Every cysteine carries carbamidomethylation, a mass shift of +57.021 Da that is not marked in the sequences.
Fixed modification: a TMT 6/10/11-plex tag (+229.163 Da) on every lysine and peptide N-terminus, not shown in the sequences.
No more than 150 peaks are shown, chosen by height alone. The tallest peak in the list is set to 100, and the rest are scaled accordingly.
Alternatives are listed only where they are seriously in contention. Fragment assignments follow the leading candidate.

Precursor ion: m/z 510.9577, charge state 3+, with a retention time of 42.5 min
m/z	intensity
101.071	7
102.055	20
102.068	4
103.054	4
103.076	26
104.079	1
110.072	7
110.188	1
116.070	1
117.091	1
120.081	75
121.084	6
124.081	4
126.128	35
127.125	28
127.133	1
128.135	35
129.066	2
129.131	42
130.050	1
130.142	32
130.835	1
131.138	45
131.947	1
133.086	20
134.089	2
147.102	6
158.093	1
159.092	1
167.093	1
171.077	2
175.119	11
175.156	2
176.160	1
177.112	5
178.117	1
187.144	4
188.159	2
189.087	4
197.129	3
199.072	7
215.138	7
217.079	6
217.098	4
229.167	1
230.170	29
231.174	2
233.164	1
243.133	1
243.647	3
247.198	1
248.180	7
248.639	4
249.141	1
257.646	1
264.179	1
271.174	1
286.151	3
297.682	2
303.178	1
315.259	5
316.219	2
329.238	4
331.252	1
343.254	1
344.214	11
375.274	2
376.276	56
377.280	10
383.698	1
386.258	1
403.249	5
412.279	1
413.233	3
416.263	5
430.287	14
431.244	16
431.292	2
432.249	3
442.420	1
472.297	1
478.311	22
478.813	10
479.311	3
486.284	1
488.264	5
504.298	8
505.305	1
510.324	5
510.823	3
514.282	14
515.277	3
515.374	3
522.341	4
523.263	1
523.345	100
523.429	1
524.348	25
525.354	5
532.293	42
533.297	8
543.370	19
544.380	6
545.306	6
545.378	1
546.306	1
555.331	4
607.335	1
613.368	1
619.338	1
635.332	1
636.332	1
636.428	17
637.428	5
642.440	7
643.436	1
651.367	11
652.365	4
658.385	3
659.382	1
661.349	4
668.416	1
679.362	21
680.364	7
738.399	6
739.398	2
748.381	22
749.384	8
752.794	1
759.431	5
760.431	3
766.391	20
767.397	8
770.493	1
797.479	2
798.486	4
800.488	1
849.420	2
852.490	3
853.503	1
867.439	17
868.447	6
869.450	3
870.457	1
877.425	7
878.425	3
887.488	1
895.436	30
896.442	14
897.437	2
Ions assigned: 102.055 = immonium E; 120.081 = immonium F; 121.084 = immonium F isotope; 126.128 = reporter ion; 127.125 = reporter ion; 127.133 = reporter ion; 128.135 = reporter ion; 129.131 = reporter ion; 130.142 = reporter ion; 131.138 = reporter ion; 171.077 = internal ST-H2O; 189.087 = internal ST; 215.138 = internal EI-CO; 230.170 = intact tag; 231.174 = intact tag isotope; 243.133 = internal EI; 316.219 = a1+; 344.214 = b1+; 376.276 = y1+; 377.280 = y1+ isotope; 403.249 = a2+; 413.233 = b2-H2O+; 431.244 = b2+; 432.249 = b2+ isotope; 504.298 = a3+; 505.305 = a3+ isotope; 514.282 = b3-H2O+; 523.345 = y2+; 524.348 = y2+ isotope; 525.354 = y2+ 2nd isotope; 532.293 = b3+; 533.297 = b3+ isotope; 636.428 = y3+; 637.428 = y3+ isotope; 651.367 = a4+; 661.349 = b4-H2O+; 679.362 = b4+; 680.364 = b4+ isotope; 738.399 = a5+; 739.398 = a5+ isotope; 748.381 = b5-H2O+; 749.384 = b5-H2O+ isotope; 766.391 = b5+; 767.397 = b5+ isotope; 867.439 = a6+; 868.447 = a6+ isotope; 869.450 = a6+ 2nd isotope; 870.457 = a6+ 3rd isotope; 877.425 = b6-H2O+; 878.425 = b6-H2O+ isotope; 895.436 = b6+; 896.442 = b6+ isotope; 897.437 = b6+ 2nd isotope
Candidate peptides:
  NSTFSEIFK 99%
Molecular formula: C65[13C]8H113N13[15N]2O20 | Calculated mass: 1529.8495 Da | Error: +1.1 ppm | Matched intensity: 71% | Bond coverage: 8 of 8 | Protein: Transketolase (TKT, P29401) | Position in protein: 344-352 | Organism: Homo sapiens | Measured neutral mass: 1529.851 Da | Order not fixed by the main ion series: none

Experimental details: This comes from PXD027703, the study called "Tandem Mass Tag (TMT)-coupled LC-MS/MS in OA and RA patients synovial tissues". The sample was sourced from Homo sapiens. Experimental condition: run type: fraction series; material: synovial tissue; mixed groups: rheumatoid arthritis pools and osteoarthritis pools; extract: high pH reversed-phase peptide fraction. Enzyme used for proteolysis: trypsin. Run on Q Exactive, fragmented with HCD.